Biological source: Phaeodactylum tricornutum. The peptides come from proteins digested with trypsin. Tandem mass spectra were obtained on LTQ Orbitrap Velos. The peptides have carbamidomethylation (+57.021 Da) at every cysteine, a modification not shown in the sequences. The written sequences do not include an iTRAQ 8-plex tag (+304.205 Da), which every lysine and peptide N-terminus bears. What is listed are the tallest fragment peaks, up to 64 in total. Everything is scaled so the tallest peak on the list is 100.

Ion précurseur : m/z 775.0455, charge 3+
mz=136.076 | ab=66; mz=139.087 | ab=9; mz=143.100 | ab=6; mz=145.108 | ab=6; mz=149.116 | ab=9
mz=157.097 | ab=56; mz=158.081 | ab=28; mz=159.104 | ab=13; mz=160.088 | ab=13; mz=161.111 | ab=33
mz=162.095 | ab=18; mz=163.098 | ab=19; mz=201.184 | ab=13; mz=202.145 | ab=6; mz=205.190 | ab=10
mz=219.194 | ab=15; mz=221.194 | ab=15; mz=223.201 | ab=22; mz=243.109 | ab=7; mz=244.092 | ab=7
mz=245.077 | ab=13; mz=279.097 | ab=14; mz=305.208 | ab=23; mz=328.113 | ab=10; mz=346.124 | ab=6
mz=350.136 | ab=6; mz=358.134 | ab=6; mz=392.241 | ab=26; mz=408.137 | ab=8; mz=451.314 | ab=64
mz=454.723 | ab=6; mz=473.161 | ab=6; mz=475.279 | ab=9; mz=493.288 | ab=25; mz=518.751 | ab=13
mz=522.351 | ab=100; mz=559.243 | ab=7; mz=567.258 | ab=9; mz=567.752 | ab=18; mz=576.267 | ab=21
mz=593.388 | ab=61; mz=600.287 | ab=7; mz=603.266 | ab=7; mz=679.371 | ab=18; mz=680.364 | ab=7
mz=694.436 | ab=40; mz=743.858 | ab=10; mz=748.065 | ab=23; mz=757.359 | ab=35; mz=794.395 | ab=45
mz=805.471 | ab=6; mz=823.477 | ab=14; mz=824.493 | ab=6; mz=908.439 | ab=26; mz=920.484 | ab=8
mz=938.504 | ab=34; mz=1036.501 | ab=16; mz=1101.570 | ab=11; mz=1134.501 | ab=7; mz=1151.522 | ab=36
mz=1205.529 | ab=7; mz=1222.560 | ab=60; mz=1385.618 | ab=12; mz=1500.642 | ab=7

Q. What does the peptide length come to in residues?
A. Length: 15 residues.

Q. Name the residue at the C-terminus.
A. Lysine (K)

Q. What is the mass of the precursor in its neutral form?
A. It comes to 2322.115 Da, via (m/z − 1.00728) × 3.

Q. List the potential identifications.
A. {"STWDNQDAYDETAAK": "99%"}

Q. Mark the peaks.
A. 522.351 (y_2), 136.076 (immonium Y), 451.314 (y_1), 593.388 (y_3), 1222.560 (b_8), 794.395 (b_4), 694.436 (y_4), 1151.522 (b_7), 938.504 (y_6), 908.439 (b_5), 392.241 (b_1), 493.288 (b_2), 305.208 (whole tag), 679.371 (b_3), 1036.501 (b_6), 279.097 (int YD), 823.477 (y_5), 245.077 (int DE), 1385.618 (b_9), 1101.570 (y_7), 328.113 (int DET-H2O), 475.279 (b_2-H2O), 408.137 (int YDE), 920.484 (y_6-H2O), 1134.501 (b_7-NH3), 1500.642 (b_10), 1205.529 (b_8-NH3), 244.092 (int QD), 243.109 (int NQ), 473.161 (int DNQD), 358.134 (int DNQ), 805.471 (y_5-H2O), 346.124 (int DET)